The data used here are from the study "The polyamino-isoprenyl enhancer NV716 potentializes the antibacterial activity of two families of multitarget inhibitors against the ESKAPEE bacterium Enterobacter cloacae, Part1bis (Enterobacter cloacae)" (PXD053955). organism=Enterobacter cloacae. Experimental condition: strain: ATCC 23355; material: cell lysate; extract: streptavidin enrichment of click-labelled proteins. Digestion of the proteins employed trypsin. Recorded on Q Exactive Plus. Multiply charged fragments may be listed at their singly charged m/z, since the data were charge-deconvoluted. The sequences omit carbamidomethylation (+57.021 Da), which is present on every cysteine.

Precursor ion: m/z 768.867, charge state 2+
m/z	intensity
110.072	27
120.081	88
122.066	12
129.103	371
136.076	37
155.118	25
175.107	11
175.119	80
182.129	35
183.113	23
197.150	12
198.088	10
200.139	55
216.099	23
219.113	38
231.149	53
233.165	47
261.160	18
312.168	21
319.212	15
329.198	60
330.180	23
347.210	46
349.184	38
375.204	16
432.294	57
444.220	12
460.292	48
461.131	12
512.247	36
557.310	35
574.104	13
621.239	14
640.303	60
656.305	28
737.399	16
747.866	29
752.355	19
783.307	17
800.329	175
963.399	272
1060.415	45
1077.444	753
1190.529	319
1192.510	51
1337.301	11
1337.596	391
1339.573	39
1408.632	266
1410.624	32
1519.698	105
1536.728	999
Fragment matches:
175.119  y1
349.184  y3
512.247  y4
640.303  y5
800.329  y6
963.399  y7
1077.444  y8
1190.529  y9
1337.596  y10
1408.632  y11
200.139  b2
347.210  b3
460.292  b4
737.399  b6
783.307  y6-NH3
1060.415  y8-NH3
182.129  b2-H2O
183.113  b2-NH3
329.198  b3-H2O
330.180  b3-NH3
557.310  b5-NH3
319.212  a3
432.294  a4
1536.728  precursor
219.113  AF internal
233.165  FI-CO internal
261.160  FI internal
375.204  FIN internal
120.081  imm F
136.076  imm Y
Best hit: KAFINYCQYSSR
ID confidence: near certain, 99%
Calculated mass: 1535.7191 Da
Share of listed intensity explained: 82%
Cleavages seen: 10 of 11
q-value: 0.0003
Stretches of unproven order: none